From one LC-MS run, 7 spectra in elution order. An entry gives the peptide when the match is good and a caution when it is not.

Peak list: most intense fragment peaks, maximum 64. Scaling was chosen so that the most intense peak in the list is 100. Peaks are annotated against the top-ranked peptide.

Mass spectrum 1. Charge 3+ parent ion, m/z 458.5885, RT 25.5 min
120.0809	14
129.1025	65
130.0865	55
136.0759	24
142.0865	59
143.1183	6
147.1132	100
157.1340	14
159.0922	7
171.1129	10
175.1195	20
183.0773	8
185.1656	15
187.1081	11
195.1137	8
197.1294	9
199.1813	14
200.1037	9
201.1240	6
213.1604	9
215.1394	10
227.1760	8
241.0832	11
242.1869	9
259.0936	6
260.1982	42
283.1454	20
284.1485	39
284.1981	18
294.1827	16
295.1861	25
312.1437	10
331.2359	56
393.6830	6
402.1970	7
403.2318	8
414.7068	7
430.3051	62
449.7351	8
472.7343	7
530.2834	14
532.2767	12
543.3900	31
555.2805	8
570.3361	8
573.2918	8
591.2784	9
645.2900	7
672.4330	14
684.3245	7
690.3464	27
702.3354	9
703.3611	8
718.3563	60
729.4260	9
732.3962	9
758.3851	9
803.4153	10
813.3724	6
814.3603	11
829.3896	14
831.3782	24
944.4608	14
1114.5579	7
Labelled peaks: 147.1132 y1 | 260.1982 y2 | 331.2359 y3 | 430.3051 y4 | 543.3900 y5 | 672.4330 y6 | 530.2834 y9++ | 573.2918 b4 | 702.3354 b5 | 831.3782 b6 | 944.4608 b7 | 472.7343 b7++ | 129.1025 y1-H2O | 130.0865 y1-NH3 | 242.1869 y2-H2O | 555.2805 b4-H2O | 684.3245 b5-H2O | 813.3724 b6-H2O | 143.1183 int VA-CO | 171.1129 int VA | 185.1656 int LV-CO | 213.1604 int LV | 241.0832 int EE-H2O | 259.0936 int EE | 284.1981 int LVA
Candidates, best first:
- K(cm)KEEEELVALK | 60%
- KK(cm)EEEELVALK | 10%
These differ only in where the modification sits.

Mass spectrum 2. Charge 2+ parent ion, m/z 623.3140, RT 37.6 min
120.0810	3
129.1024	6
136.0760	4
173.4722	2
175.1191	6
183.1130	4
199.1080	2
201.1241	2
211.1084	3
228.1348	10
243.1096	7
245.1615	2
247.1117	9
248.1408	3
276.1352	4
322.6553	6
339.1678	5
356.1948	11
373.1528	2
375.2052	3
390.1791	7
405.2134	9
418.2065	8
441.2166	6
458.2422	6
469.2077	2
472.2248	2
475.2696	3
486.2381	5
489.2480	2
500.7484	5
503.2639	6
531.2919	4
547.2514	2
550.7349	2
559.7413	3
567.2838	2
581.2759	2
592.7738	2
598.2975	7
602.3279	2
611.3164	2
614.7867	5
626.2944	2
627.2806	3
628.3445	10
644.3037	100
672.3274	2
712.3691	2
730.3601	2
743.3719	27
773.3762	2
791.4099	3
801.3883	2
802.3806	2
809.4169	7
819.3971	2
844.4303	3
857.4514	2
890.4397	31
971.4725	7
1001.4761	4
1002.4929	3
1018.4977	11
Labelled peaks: 175.1191 y1 | 418.2065 y4 | 547.2514 y5 | 644.3037 y6 | 322.6553 y6++ | 743.3719 y7 | 890.4397 y8 | 1018.4977 y9 | 228.1348 b2 | 356.1948 b3 | 503.2639 b4 | 602.3279 b5 | 626.2944 y6-H2O | 627.2806 y6-NH3 | 1001.4761 y9-NH3 | 500.7484 y9-H2O++ | 211.1084 b2-NH3 | 339.1678 b3-NH3 | 486.2381 b4-NH3 | 475.2696 a4 | 243.1096 int NQ | 248.1408 int QF-CO | 276.1352 int QF | 375.2052 int QFV | 390.1791 int NQF | 489.2480 int NQFV | 120.0810 immonium F
Candidates, best first:
- LNQFVPEAGS(fo)R | 85%

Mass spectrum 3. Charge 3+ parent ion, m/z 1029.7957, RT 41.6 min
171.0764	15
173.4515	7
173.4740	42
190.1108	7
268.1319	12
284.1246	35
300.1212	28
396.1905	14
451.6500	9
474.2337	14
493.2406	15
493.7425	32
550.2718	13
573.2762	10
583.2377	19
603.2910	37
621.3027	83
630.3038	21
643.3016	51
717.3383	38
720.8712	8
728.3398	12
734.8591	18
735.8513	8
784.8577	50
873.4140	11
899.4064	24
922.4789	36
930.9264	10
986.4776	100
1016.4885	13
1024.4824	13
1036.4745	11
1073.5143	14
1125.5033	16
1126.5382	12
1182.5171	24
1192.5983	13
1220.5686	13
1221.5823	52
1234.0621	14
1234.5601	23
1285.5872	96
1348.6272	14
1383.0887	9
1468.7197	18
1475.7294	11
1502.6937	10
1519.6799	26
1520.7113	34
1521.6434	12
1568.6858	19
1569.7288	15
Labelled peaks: 573.2762 y5 | 630.3038 y6 | 717.3383 y7 | 873.4140 y9 | 986.4776 y10 | 493.7425 y10++ | 1285.5872 y13 | 643.3016 y13++ | 1568.6858 y16 | 784.8577 y16++ | 1036.4745 y21++ | 1234.0621 y25++ | 268.1319 b3 | 493.2406 b6 | 550.2718 b7 | 621.3027 b8 | 1016.4885 b12 | 1073.5143 b13 | 1220.5686 b14 | 1348.6272 b15 | 1519.6799 b17 | 922.4789 y10-CH4SO | 603.2910 b8-H2O | 1502.6937 b17-NH3 | 171.0764 int P(ox)G | 284.1246 int PGE | 300.1212 int GEP(ox) | 396.1905 int P(ox)GPQ | 583.2377 int PGEP(ox)GE | 1234.5601 y25++ M+1
Candidates, best first:
- GPP(ox)GPAGAP(ox)GPQGFQGNPGEP(ox)GEP(ox)GVSGPM(ox)GPR | 50%
- GP(ox)PGPAGAP(ox)GPQGFQGNPGEP(ox)GEP(ox)GVSGPM(ox)GPR | 10%
These differ only in where the modification sits.

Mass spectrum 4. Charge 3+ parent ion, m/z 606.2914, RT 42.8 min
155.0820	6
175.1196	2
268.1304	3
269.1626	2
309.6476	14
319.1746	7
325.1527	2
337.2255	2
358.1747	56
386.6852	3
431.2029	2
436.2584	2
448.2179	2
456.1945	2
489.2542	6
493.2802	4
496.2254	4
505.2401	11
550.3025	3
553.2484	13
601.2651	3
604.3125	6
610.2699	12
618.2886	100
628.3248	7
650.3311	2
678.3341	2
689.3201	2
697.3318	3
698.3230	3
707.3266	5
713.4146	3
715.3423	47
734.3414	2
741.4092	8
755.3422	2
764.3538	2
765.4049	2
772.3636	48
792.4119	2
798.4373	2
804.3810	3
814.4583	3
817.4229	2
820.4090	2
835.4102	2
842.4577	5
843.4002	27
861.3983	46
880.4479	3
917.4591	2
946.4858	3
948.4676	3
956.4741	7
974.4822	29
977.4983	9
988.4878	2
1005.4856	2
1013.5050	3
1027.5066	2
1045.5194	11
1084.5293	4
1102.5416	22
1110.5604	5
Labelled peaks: 175.1196 y1 | 319.1746 y3 | 448.2179 y4 | 505.2401 y5 | 618.2886 y6 | 309.6476 y6++ | 715.3423 y7 | 358.1747 y7++ | 772.3636 y8 | 386.6852 y8++ | 843.4002 y9 | 1013.5050 y11 | 1110.5604 y12 | 604.3125 y13++ | 155.0820 b2 | 268.1304 b3 | 325.1527 b4 | 553.2484 b6 | 610.2699 b7 | 707.3266 b8 | 804.3810 b9 | 861.3983 b10 | 974.4822 b11 | 1045.5194 b12 | 1102.5416 b13 | 601.2651 y6-NH3 | 697.3318 y7-H2O | 755.3422 y8-NH3 | 1027.5066 b12-H2O | 1084.5293 b13-H2O | 946.4858 a11 | 436.2584 int PPGLA | 456.1945 int P(ox)GPMG | 493.2802 int PPGLAG | 496.2254 int PP(ox)GPM
Candidates, best first:
- GPP(ox)GPMGPPGLAGPP(ox)GESGR | 75%

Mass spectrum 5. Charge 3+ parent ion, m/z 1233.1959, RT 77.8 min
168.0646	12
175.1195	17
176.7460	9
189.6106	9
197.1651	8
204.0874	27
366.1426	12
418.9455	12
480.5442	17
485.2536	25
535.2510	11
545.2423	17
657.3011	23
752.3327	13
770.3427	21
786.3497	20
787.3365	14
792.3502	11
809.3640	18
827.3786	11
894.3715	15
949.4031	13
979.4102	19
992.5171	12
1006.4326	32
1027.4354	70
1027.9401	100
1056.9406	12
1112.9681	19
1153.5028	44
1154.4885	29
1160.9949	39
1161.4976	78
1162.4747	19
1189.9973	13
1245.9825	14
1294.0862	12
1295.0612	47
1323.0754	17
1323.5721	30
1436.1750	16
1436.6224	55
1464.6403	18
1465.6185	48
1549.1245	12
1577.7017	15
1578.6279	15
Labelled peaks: 175.1195 y1 | 485.2536 y3 | 657.3011 y5 | 786.3497 y6 | 949.4031 y7 | 1006.4326 y8 | 1153.5028 y9 | 1027.4354 y19++ | 1160.9949 y22++ | 1323.0754 y26++ | 1464.6403 y29++ | 545.2423 b6 | 770.3427 b9 | 827.3786 b10 | 752.3327 b9-H2O | 809.3640 b10-H2O | 535.2510 int PP(ox)GP(ox)PG | 1027.9401 y19++ M+1 | 1161.4976 y22++ M+1 | 1323.5721 y26++ M+1
Candidates, best first:
- GSQGSQGPAGP(ox)P(ox)GPP(ox)GP(ox)PGP(ox)PGPSGGGYDFGYEGDFYR | 10%
- GSQGSQGPAGP(ox)P(ox)GP(ox)PGPP(ox)GP(ox)PGPSGGGYDFGYEGDFYR | 10%
- GSQGSQGPAGP(ox)P(ox)GP(ox)PGP(ox)PGPP(ox)GPSGGGYDFGYEGDFYR | 10%
These differ only in where the modification sits.

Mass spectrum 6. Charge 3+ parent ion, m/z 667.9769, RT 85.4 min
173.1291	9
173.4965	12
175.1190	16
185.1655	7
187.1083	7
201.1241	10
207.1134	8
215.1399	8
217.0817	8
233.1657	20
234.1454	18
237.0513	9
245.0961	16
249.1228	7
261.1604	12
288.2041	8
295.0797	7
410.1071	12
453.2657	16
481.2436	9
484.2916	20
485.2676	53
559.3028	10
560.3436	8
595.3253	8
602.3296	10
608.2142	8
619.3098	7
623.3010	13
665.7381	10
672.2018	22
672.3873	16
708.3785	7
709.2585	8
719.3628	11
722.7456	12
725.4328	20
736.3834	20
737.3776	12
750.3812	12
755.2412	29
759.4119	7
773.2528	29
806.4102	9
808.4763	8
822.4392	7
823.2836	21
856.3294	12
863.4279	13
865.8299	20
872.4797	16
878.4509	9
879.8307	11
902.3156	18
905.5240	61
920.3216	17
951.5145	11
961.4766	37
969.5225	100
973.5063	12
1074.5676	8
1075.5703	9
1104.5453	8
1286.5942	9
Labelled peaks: 234.1454 y2 | 484.2916 y4 | 725.4328 y6 | 872.4797 y7 | 969.5225 y8 | 485.2676 y8++ | 295.0797 b2 | 410.1071 b3 | 672.2018 b5 | 773.2528 b6 | 920.3216 b7 | 595.3253 y5-NH3 | 808.4763 y7-CH4SO | 905.5240 y8-CH4SO | 951.5145 y8-H2O | 453.2657 y8-CH4SO++ | 755.2412 b6-H2O | 902.3156 b7-H2O | 623.3010 int PM(ox)LQH | 736.3834 int PM(ox)LQHI
Candidates, best first:
- M(diox)MDFDTFLPM(ox)LQHISK | 60%
- MM(diox)DFDTFLPM(ox)LQHISK | 20%
- M(diox)MDFDTFLP(ox)MLQHISK | 10%
These differ only in where the modification sits.

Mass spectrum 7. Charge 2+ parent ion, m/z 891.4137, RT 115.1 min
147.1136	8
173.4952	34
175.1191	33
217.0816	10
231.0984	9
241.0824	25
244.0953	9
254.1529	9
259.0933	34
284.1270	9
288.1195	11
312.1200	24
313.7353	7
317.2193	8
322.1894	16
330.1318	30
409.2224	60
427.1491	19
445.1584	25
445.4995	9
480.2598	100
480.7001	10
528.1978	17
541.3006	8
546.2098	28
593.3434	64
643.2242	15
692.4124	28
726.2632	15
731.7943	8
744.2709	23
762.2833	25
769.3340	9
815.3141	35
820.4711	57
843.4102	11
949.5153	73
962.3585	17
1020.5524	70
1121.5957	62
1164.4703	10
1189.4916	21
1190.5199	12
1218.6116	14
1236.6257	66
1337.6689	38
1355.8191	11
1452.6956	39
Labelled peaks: 175.1191 y1 | 322.1894 y2 | 409.2224 y3 | 480.2598 y4 | 593.3434 y5 | 692.4124 y6 | 820.4711 y7 | 949.5153 y8 | 1020.5524 y9 | 1121.5957 y10 | 1236.6257 y11 | 1337.6689 y12 | 1452.6956 y13 | 259.0933 b2 | 330.1318 b3 | 445.1584 b4 | 546.2098 b5 | 762.2833 b7 | 962.3585 b9 | 1189.4916 b11 | 1218.6116 y11-H2O | 241.0824 b2-H2O | 312.1200 b3-H2O | 427.1491 b4-H2O | 528.1978 b5-H2O | 643.2242 b6-H2O | 744.2709 b7-H2O | 815.3141 b8-H2O | 231.0984 a2 | 217.0816 int DT | 288.1195 int TAD
Candidates, best first:
- (fo)-ETADTDTAEQVIASFR | 80%
- ET(fo)ADTDTAEQVIASFR | 5%
These differ only in where the modification sits.

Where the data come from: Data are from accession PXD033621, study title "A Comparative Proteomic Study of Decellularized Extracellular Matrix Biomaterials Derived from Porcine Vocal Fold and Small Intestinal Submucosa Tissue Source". Organism of origin: Sus scrofa. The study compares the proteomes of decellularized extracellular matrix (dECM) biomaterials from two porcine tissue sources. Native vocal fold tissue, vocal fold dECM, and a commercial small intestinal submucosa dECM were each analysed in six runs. Vocal fold dECM made by NaCl lysis, nuclease and isopropanol washes, then cryomilling. Lysates run as a single stacking gel band, reduced with DTT, alkylated with iodoacetic acid, trypsin digested. Nano-LC C18 3 h gradient, Orbitrap Fusion, HCD top speed. Sample details: material: vocal fold; treatment: decellularized. The protease here was trypsin. MS used: Orbitrap Fusion.